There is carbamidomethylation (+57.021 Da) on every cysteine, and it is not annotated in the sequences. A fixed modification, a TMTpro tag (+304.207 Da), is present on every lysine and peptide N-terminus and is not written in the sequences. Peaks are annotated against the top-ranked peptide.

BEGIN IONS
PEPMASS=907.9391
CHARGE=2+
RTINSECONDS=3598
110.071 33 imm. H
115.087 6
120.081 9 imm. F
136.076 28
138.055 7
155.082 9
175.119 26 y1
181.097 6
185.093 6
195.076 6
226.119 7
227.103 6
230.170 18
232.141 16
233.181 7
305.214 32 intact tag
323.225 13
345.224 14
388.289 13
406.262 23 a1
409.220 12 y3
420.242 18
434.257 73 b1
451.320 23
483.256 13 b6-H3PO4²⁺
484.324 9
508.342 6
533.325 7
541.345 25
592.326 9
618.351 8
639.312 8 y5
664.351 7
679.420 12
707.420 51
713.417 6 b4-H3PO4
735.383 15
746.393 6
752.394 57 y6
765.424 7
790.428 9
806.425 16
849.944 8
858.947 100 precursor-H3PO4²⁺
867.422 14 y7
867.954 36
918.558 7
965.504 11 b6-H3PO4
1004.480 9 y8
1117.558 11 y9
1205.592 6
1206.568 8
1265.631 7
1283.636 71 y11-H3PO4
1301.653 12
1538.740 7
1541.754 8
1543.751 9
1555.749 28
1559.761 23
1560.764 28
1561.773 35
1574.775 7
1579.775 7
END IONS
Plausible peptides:
#1 EPS[Phospho]LHDLTEFSR (confidence 0.99)
Calculated mass: 1813.8572 Da
Error: +3.5 ppm
Cleavages seen: 8 of 11
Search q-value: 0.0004
Protein: Fibroblast growth factor 13 (FGF13, Q92913)
Protein positions: 206-217
Organism: Homo sapiens
Residues the ladder does not order: P2-S3, T8-E9, F10-S11

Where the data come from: Species of origin: Homo sapiens. Protein digestion was performed with trypsin. Fragmentation: HCD; instrument: Orbitrap Exploris 480.